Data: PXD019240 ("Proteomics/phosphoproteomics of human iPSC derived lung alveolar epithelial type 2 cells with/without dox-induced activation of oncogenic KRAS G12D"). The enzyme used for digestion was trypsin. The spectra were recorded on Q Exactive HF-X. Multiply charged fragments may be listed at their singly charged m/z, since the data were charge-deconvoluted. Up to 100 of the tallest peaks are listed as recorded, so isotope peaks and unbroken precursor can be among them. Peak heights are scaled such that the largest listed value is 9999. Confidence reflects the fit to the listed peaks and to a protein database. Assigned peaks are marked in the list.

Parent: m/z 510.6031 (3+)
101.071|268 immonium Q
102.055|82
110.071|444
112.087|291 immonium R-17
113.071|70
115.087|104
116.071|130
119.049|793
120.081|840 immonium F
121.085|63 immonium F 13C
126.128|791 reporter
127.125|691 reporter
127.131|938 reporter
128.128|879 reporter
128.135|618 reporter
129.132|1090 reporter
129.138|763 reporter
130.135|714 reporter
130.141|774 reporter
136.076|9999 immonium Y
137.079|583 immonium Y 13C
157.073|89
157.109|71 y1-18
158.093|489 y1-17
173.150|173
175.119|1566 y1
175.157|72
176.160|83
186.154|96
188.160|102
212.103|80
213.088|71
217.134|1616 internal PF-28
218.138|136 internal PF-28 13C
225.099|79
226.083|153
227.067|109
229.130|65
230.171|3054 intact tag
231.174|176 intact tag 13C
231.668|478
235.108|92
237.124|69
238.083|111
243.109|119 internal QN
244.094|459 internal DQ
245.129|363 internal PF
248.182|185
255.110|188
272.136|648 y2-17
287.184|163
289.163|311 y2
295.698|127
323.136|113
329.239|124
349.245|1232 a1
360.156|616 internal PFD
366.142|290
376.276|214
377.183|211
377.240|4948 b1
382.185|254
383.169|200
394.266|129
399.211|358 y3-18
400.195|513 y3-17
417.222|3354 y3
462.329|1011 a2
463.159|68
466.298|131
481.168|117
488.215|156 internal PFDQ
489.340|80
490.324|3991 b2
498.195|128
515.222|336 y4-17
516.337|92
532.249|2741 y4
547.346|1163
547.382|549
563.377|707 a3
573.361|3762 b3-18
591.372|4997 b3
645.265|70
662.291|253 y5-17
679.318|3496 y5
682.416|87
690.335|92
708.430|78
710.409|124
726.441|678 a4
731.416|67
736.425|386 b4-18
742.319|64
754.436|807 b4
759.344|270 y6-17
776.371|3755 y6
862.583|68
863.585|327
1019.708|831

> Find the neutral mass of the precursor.
1528.787 Da, where the mass equals 3 times (m/z − 1.00728).

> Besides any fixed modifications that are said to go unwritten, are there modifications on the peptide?
Yes, the peptide has a TMT 6/10/11-plex tag on the N-terminus.

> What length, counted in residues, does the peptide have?
Number of residues: 10.

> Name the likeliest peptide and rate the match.
[+229.1629]-FITYPFDQNR
Probability: 99%

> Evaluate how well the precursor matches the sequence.
m/z calculated: 510.6032. Resulting error: -0.2 ppm.